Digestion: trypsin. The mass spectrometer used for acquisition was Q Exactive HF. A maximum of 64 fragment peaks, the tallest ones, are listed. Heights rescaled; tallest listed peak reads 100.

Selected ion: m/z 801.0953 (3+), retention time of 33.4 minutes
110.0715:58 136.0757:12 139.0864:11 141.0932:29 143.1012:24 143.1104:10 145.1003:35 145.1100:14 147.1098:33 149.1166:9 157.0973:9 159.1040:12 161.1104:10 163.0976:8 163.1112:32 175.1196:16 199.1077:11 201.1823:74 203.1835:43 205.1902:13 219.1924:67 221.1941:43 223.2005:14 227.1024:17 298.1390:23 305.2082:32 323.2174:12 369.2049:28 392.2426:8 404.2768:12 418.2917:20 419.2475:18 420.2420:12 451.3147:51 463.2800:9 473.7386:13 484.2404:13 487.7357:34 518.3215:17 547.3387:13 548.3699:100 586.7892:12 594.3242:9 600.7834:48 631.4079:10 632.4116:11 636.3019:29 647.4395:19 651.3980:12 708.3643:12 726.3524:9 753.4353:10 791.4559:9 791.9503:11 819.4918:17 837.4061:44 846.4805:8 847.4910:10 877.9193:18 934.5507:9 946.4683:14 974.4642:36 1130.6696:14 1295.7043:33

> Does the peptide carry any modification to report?
Yes, the peptide carries an iTRAQ 8-plex tag on the N-terminus and an iTRAQ 8-plex tag on K17.

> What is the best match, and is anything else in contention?
[iTRAQ8plex]-SAMNEHPEAPTLGDVPK[iTRAQ8plex] [99%]

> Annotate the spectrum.
110.07	immonium H
298.14	internal-PEA
392.24	b1
451.31	y1
463.28	b2
484.24	internal-PTLGD
487.74	b6++
548.37	y2
594.32	b3
600.78	b8++
636.30	b9++
647.44	y3
708.36	b4
726.35	b11-H2O++
819.49	y5
837.41	b5
877.92	b14++
946.47	a6
974.46	b6
1130.67	y8

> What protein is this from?
Sodium-calcium exchanger 1 isoform 1 (C7M84_012509, A0A3R7Q5S5), residues 97 to 113.

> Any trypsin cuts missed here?
No.

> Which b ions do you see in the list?
b1, b2, b3, b4, b5, b6, b8, b9 and b14.